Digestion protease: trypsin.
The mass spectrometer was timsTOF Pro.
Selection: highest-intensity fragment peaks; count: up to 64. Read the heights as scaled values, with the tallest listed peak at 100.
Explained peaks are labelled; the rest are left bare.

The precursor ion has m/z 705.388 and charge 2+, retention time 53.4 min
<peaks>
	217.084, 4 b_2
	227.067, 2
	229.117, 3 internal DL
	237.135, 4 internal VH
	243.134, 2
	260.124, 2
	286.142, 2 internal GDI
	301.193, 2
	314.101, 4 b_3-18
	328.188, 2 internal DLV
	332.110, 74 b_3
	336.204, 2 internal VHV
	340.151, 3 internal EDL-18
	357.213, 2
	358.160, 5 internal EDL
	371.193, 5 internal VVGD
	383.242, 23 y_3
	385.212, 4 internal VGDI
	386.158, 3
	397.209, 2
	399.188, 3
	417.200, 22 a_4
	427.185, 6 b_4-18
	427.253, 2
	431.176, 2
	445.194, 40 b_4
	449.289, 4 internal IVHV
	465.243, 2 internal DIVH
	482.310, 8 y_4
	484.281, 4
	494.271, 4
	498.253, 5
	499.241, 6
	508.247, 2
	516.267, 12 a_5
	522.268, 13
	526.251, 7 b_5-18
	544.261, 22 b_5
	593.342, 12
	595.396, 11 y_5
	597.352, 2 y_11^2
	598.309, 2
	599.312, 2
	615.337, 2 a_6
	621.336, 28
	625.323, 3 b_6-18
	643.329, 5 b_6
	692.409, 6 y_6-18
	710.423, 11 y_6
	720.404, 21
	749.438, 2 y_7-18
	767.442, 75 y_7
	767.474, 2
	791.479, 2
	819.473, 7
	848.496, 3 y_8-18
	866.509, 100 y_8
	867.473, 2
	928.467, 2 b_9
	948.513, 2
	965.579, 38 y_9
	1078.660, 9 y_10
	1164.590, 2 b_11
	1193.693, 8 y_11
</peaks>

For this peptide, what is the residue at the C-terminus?
The residue is lysine (K).

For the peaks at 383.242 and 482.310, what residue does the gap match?
Gap: 99.068 | Match: valine (V) | Residue mass: 99.068

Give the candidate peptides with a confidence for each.
SEDLVVGDIVHVK - high, 99%

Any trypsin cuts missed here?
No.